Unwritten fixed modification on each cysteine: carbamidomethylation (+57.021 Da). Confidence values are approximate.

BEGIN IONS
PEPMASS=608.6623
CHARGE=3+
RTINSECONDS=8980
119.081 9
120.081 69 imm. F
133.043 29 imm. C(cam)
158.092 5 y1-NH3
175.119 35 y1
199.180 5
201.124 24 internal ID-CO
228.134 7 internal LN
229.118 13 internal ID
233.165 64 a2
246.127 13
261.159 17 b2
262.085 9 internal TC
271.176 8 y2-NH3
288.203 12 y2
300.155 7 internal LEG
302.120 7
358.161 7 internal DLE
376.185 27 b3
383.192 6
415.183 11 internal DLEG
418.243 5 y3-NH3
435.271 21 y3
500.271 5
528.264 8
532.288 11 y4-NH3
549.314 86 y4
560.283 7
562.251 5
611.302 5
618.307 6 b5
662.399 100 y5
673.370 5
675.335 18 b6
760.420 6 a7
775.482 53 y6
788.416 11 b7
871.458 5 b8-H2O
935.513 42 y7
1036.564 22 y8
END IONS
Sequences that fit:
* FIDLEGLTCLLNFLR, very strong
Mods: only the fixed ones
Formula: C84H134N20O23S
Precursor mass error: -0.0 ppm
Matched intensity: 91%
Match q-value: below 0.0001
Protein match: Disheveled-associated activator of morphogenesis 2 (Daam2, Q80U19)
Position in protein: 148-162
Neutral mass: 1822.965 Da
Order taken from the database: F1-I2, L4-E5

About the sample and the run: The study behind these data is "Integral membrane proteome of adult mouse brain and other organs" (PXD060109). The analysed material came from Mus musculus. Experimental condition: genotype: wild type; material: forebrain; extract: integral membrane fraction (carbonate-extracted); time: adult. The sample was digested using trypsin.